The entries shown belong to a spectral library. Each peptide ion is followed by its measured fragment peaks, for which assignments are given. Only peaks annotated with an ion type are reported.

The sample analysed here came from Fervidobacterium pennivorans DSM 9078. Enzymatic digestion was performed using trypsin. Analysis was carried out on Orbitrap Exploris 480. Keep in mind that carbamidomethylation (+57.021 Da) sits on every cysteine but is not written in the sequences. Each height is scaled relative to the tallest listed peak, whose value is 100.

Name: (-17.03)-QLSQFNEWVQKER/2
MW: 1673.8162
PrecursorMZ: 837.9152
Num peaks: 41
120.081 25 Imm-F
159.091 9 Imm-W
175.119 46 y1
197.128 16 a2
198.087 30 int(SQ-H2O)
201.124 7 int(LS)
216.097 53 int(SQ)
225.123 15 b2
244.093 7 int(NE)
294.142 7 b3-H2O
304.161 28 y2
311.171 20 int(LSQ-H2O)
312.153 21 b3
329.182 25 int(LSQ)
356.228 6 int(VQK)
391.160 10 int(FNE)
422.203 28 b4-H2O
432.256 30 y3
440.213 41 b4
543.293 8 y4-NH3
544.778 9 y8^2
560.314 62 y4
587.281 24 b5
618.311 18 y9^2
659.382 50 y5
673.337 7 y10-H2O^2
673.833 11 y10-NH3^2
725.854 14 y11^2
813.346 8 b7-NH3
828.441 10 y6-NH3
829.406 26 prec-NH3^2
830.369 46 b7
845.462 75 y6
956.500 9 y7-H2O
974.504 51 y7
1016.448 7 b8
1070.539 6 y8-H2O
1071.521 27 y8-NH3
1088.546 100 y8
1218.594 17 y9-NH3
1235.615 64 y9
P(correct): 99%

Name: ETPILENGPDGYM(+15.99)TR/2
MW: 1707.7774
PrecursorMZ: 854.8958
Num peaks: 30
175.119 37 y1
203.100 18 a2
213.085 25 b2-H2O
231.095 17 b2
276.162 15 y2
300.155 41 a3
310.139 49 b3-H2O
324.226 40 int(PIL)
328.148 14 b3
423.222 33 b4-H2O
441.228 15 b4
453.271 36 int(PILE)
567.311 13 int(PILEN)
579.290 39 y5-CH4SO
643.285 51 y5
731.329 17 y13-NH3^2
739.848 46 y13^2
791.360 25 y7-CH4SO
836.403 18 b8-H2O
837.387 24 b8-NH3
838.350 23 y7-NH3
848.390 39 y8-CH4SO
912.385 83 y8
962.426 61 y9-CH4SO
1026.426 89 y9
1091.475 74 y10-CH4SO
1138.435 16 y10-NH3
1155.471 100 y10
1204.557 57 y11-CH4SO
1268.560 94 y11
P(correct): 99%

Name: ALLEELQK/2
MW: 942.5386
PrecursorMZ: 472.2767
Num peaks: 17
129.102 33 y1-H2O
130.086 7 y1-NH3
147.113 13 y1
157.133 100 a2
185.128 36 b2
257.161 9 y2-H2O
258.144 13 y2-NH3
275.171 13 y2
354.163 3 int(LEE-H2O)
372.177 19 int(LEE)
388.255 10 y3
485.261 6 int(LLEE)
517.298 14 y4
628.328 6 y5-H2O
646.339 31 y5
759.423 52 y6
872.509 3 y7
P(correct): 99%

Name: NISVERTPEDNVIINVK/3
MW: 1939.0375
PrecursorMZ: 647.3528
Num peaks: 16
129.102 54 y1-H2O
130.086 10 y1-NH3
147.113 21 y1
200.139 100 a2
228.134 21 b2
246.181 7 y2
297.156 3 b3-H2O
343.198 5 y3-NH3
360.224 12 y3
473.310 9 y4
586.393 9 y5
763.911 4 y13^2
813.445 7 y14^2
848.453 5 y15-NH3^2
856.962 42 y15^2
1467.743 5 b13
P(correct): 99%

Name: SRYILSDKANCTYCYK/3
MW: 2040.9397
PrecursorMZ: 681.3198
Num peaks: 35
129.102 100 y1-H2O
130.086 18 y1-NH3
133.043 19 Imm-C(cam)
136.076 46 Imm-Y
147.113 28 y1
227.114 11 b2-NH3
262.085 4 int(CT)
275.080 4 int(NC)
296.106 6 int(YC-CO)
310.176 21 y2
324.100 5 int(YC)
390.177 5 b3-NH3
425.151 3 int(CTY)
470.206 21 y3
492.293 6 a4
508.779 34 b9-H2O^2
517.785 26 b9^2
520.288 22 b4
574.807 7 b10^2
604.269 5 y9^2
654.822 3 b11^2
675.318 6 prec-H2O^3
675.648 11 prec-NH3^3
702.392 3 b6-H2O
720.404 17 b6
734.317 21 y5
761.835 4 y12^2
786.882 4 b13^2
835.430 62 b7
894.348 25 y6
963.522 15 b8
991.361 4 y7-NH3
1008.390 36 y7
1034.564 5 b9
1079.426 27 y8
P(correct): 99%